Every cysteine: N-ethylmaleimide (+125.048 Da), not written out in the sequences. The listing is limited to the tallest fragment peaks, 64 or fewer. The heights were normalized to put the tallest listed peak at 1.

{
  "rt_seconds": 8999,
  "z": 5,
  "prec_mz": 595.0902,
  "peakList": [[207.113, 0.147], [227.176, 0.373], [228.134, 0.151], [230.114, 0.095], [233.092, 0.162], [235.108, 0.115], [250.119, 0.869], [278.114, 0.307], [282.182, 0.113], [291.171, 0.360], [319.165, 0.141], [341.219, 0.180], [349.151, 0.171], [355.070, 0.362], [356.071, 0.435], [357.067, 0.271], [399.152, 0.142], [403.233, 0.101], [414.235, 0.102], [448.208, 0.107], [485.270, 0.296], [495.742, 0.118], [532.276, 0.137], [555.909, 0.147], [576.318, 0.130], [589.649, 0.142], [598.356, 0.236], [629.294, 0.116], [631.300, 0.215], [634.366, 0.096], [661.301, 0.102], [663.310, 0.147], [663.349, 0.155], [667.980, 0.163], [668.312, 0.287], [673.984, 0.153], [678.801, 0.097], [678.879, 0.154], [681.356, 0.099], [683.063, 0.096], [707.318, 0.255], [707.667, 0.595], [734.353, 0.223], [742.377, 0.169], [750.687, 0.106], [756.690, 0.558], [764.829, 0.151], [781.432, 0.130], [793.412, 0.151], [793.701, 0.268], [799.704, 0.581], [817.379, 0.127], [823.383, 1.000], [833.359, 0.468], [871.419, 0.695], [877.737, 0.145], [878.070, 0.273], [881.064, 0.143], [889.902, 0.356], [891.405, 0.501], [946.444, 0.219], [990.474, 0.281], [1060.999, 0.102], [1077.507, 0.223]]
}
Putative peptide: LINYAEFTQLLHDFHEEHAMEAFR[Label:13C(6)15N(4)]
Probability correct: 99%
Alternative assignments: none in contention
Mods: a heavy SILAC label on R24
Elemental formula: C129[13C]6H193N31[15N]4O39S
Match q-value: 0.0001
Neutral mass: 2970.415 Da
Order taken from the database: F14-E17, A22-R24
Assignments: 823.38 -> y20 3+ | 250.12 -> internal NY-CO | 871.42 -> y7 | 707.67 -> y17 3+ | 799.70 -> y19 3+ | 756.69 -> y18 3+ | 833.36 -> y13 2+ | 227.18 -> b2 | 889.90 -> y14 2+ | 278.11 -> internal NY | 878.07 -> y21 3+ iso1 | 707.32 -> y11 2+ | 734.35 -> y6 | 946.44 -> y15 2+ | 631.30 -> y15 3+ | 341.22 -> b3 | 349.15 -> internal NYA | 673.98 -> y16 3+ | 228.13 -> internal IN | 764.83 -> y12 2+ | 555.91 -> y13 3+ | 207.11 -> internal YA-CO | 663.31 -> y5 | 877.74 -> y21 3+ | 532.28 -> y4 | 235.11 -> internal YA | 1061.00 -> y17 2+ | 403.23 -> y3 | 230.11 -> internal TQ

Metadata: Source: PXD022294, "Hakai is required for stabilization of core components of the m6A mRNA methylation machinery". Species of origin: Drosophila melanogaster. Experimental condition: strain: S2R+; material: cells; silac mix: Hakai knockdown (heavy) vs lacZ control knockdown (light), forward. The sample was digested using trypsin. MS/MS on Q Exactive Plus, fragmentation by HCD.